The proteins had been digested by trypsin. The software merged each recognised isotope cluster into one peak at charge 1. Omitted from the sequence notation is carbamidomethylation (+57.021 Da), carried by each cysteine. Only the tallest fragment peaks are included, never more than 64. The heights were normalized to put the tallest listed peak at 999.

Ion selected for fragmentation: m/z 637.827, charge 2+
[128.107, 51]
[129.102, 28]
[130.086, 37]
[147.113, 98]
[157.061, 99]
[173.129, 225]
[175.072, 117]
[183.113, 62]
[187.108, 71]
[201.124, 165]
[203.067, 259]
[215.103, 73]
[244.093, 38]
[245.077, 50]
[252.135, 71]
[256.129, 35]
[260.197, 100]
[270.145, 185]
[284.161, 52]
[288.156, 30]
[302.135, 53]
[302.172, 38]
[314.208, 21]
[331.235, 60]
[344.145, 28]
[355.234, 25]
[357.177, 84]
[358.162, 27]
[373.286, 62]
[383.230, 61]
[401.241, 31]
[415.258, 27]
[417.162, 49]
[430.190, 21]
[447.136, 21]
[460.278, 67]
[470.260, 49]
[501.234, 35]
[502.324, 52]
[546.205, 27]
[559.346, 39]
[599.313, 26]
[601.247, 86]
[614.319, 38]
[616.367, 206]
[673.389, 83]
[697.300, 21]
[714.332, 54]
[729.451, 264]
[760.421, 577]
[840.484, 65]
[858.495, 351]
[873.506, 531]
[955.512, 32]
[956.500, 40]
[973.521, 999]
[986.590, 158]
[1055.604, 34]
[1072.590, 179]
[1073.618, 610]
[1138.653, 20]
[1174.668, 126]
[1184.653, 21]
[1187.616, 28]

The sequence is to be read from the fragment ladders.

Precursor m/z 637.827 at 2+ works out to 1273.639 Da neutral mass.

y series, read from the C-terminus, beginning at water plus a proton (19.018):
y1 147.113: +128.095 = K
y2 260.197: +113.084 = L/I
y4 502.324: +242.127 = a gap, perhaps E + L/I, or K + N
y5 616.367: +114.043 = N
y6 729.451: +113.084 = L/I
y7 858.495: +129.044 = E
y8 973.521: +115.026 = D
y9 1072.590: +99.069 = V
y10 1187.616: +115.026 = D
Delta mass, final y ion to intact peptide (MH+): 87.03 = S

b ions: N-terminus first, starting mass one proton (1.007):
b2 203.067: +202.060 = a gap, perhaps A + M, or D + S
b3 302.135: +99.068 = V
b4 417.162: +115.027 = D
b5 546.205: +129.043 = E

Combined: SDVDELN<242.127>LK. These steps give only the mass of each gap. Read L as L or I.

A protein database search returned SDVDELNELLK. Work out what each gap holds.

EL weighs 242.127, for the gap of 242.127.
Whole peptide: calculated 1273.640 Da, measured 1273.639.

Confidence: high, 99%
Fragment ions: [(147.113, "y1"), (260.197, "y2"), (502.324, "y4"), (616.367, "y5"), (729.451, "y6"), (858.495, "y7"), (973.521, "y8"), (1072.590, "y9"), (1187.616, "y10"), (203.067, "b2"), (302.135, "b3"), (417.162, "b4"), (546.205, "b5"), (129.102, "y1-18"), (130.086, "y1-17"), (840.484, "y7-18"), (955.512, "y8-18"), (956.500, "y8-17"), (175.072, "a2"), (187.108, "DV-28 internal"), (215.103, "DV internal"), (244.093, "NE internal"), (245.077, "DE internal"), (344.145, "VDE internal"), (357.177, "ELN internal"), (358.162, "DEL internal"), (470.260, "LNEL internal")]